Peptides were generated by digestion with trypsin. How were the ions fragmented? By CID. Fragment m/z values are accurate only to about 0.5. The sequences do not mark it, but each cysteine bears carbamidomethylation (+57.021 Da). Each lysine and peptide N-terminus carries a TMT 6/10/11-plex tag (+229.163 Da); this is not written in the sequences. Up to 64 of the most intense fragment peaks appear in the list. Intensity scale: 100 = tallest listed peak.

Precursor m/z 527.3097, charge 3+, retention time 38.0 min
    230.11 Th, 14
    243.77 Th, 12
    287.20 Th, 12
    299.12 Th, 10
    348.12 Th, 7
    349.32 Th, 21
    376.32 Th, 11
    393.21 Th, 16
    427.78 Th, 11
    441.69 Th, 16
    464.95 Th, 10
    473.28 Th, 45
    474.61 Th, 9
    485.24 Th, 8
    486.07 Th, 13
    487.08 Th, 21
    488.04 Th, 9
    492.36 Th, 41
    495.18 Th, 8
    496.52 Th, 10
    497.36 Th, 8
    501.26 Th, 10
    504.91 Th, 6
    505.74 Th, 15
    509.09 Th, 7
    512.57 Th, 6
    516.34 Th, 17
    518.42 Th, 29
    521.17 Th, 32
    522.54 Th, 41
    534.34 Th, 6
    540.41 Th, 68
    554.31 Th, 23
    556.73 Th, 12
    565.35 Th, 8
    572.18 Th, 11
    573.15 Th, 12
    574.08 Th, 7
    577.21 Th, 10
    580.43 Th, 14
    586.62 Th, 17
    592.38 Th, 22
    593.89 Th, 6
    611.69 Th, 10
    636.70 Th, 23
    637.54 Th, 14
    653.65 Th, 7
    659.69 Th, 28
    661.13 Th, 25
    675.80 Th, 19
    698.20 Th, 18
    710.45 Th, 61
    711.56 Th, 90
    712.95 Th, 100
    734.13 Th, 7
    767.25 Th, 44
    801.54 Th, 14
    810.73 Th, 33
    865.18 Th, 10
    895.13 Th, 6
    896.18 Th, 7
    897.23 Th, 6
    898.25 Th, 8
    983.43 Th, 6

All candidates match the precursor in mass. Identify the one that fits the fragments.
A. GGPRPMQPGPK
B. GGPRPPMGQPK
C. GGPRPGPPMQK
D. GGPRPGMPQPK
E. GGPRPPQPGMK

Answer: D, GGPRPGMPQPK. Matches among the b and y ions: 9 for A, 9 for B, 8 for C, 11 for D and 9 for E.

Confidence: 0.98
Matched peaks:
473.28	y2
492.36	y7^2
554.31	b9^2
441.69	b7^2
287.20	b1
376.32	y1 or b6^2
299.12	b4^2
593.89	b10-H2O^2
983.43	y7